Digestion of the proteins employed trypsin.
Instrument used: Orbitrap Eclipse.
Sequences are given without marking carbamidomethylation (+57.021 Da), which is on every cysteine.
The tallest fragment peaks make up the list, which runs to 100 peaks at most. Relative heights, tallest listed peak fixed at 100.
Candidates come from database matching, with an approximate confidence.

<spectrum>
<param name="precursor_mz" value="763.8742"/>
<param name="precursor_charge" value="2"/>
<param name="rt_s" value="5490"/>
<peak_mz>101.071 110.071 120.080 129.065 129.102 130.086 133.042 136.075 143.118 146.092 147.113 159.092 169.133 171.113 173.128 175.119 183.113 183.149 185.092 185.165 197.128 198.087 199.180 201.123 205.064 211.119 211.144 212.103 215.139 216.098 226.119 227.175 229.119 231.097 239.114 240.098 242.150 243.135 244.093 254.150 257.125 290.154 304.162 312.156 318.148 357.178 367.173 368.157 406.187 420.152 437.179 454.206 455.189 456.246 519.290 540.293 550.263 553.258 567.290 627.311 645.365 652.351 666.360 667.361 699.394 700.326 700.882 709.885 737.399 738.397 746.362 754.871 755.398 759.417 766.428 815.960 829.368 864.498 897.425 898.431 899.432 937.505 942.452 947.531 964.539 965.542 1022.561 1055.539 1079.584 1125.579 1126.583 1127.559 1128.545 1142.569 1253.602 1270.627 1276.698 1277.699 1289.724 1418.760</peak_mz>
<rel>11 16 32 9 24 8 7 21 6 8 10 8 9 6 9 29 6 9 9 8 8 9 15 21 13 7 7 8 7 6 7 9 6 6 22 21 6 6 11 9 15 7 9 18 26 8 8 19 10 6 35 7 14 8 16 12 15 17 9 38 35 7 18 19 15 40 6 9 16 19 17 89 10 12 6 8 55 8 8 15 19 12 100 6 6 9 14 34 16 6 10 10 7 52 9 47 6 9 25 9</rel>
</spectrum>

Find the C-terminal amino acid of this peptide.
Arginine, symbol R.

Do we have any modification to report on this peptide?
The answer is no.

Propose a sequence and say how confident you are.
QQQSILEFFCAR [0.99]

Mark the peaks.
101.071 a1
120.080 imm F
133.042 imm C(cam)
173.128 internal SI-CO
175.119 y1
183.113 internal SI-H2O
198.087 internal QS-H2O
201.123 internal SI
215.139 internal LE-CO
216.098 internal QS
239.114 b2-H2O
240.098 b2-NH3
243.135 internal LE
257.125 b2
367.173 b3-H2O
368.157 b3-NH3
406.187 y3
454.206 b4-H2O
455.189 b4-NH3
553.258 y4
567.290 b5-H2O
700.326 y5
754.871 prec-H2O++
829.368 y6
942.452 y7
1055.539 y8
1142.569 y9
1253.602 y10-NH3
1270.627 y10
Further peaks fit a co-eluting peptide: LLETGHLVTPVDICAFGSSIR (3+, m/z 762.40): b2 227.175, y5 519.290, y6 666.360, y7 737.399, y8 897.425